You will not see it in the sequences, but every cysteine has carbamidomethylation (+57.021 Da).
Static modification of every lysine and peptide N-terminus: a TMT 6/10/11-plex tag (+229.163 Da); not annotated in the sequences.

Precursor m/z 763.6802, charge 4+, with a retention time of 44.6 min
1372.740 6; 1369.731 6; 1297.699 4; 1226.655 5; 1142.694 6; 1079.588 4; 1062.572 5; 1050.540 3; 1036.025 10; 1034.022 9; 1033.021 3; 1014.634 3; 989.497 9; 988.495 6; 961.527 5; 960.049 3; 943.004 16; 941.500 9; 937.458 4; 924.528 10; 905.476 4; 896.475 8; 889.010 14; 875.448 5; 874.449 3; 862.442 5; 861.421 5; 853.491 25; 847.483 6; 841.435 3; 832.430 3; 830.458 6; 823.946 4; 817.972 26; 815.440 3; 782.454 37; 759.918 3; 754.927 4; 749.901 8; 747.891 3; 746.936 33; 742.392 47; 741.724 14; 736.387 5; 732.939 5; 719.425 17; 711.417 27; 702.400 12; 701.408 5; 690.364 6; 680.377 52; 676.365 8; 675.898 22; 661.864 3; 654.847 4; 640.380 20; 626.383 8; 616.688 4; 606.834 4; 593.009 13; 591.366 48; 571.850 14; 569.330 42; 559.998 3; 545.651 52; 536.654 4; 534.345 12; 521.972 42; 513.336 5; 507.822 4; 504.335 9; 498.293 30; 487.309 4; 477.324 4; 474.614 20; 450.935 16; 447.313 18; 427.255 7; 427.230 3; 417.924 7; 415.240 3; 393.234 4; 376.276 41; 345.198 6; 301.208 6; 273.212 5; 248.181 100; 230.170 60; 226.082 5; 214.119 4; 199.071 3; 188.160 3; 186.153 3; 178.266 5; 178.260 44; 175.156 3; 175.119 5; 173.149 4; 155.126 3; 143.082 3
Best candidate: DKLAQQHAAAAAAAAAATNQQGSAK
ID confidence: 99%
Could also be: none close
Intensity explained: 57% | Bonds covered: 21 of 24 | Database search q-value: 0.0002 | Order not fixed by the main ion series: K2-Q5
Annotated peaks: 376.276: y1, 447.313: y2, 534.345: y3, 591.366: y4, 719.425: y5, 847.483: y6, 961.527: y7, 1062.572: y8, 345.198: b1, 1014.634: b5, 507.822: b5²⁺, 1142.694: b6, 571.850: b6²⁺, 640.380: b7²⁺, 427.255: b7³⁺, 675.898: b8²⁺, 450.935: b8³⁺, 711.417: b9²⁺, 474.614: b9³⁺, 746.936: b10²⁺, 498.293: b10³⁺, 782.454: b11²⁺, 521.972: b11³⁺, 817.972: b12²⁺, 545.651: b12³⁺, 853.491: b13²⁺, 569.330: b13³⁺, 889.010: b14²⁺, 593.009: b14³⁺, 924.528: b15²⁺, 616.688: b15³⁺, 960.049: b16²⁺, 701.408: y5-H2O, 702.400: y5-NH3, 830.458: y6-NH3, 415.240: y6-H2O²⁺, 736.387: y14-NH3²⁺, 143.082: internal AA, 214.119: internal AAA, 230.170: whole tag

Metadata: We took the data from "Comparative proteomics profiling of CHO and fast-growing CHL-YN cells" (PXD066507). organism=Cricetulus griseus. The sample: tmt channels: CHO-K1-IgG cells, CHL-YN-IgG cells, lung tissue (triplicates); fraction: 12. Protein cleavage by trypsin. Instrument = Orbitrap Fusion Lumos; fragmentation = HCD.